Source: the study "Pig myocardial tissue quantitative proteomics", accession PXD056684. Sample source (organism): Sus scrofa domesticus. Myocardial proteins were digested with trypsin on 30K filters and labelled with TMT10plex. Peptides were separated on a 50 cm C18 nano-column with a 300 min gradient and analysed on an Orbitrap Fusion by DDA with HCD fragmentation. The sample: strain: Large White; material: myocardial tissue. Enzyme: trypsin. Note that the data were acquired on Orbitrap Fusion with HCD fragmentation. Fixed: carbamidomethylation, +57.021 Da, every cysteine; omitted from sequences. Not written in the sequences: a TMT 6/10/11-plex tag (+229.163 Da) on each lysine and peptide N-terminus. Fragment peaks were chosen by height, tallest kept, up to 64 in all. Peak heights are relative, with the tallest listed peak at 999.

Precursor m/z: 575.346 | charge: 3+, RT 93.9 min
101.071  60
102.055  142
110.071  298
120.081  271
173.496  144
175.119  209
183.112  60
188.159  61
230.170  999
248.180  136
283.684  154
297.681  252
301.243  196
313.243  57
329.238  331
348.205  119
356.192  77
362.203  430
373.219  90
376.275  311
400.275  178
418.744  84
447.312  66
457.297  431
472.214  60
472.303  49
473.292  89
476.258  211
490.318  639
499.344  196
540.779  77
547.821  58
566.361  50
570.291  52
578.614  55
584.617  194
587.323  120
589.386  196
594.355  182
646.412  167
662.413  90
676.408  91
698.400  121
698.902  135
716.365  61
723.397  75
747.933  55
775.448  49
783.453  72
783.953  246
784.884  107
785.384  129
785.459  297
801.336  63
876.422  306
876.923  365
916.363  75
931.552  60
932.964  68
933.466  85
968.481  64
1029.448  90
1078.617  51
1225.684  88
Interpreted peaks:
175.119,y1
373.219,y3
931.552,y6
1078.617,y7
1225.684,y8
698.400,y10^2
329.238,b1
400.275,b2
499.344,b3
646.412,b4
676.408,b8^2
356.192,y3-NH3
301.243,a1
120.081,imm. F
230.170,cleaved tag
698.902,y10^2 iso1
Assignment: VAVFFSNKPTR (high, 99%)
Modifications: only the fixed ones | Chemical formula: C75[13C]8H132N18[15N]2O19 | Calculated monoisotopic mass: 1723.0187 Da | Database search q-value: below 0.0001 | Order taken from the database: S6-K8, P9-T10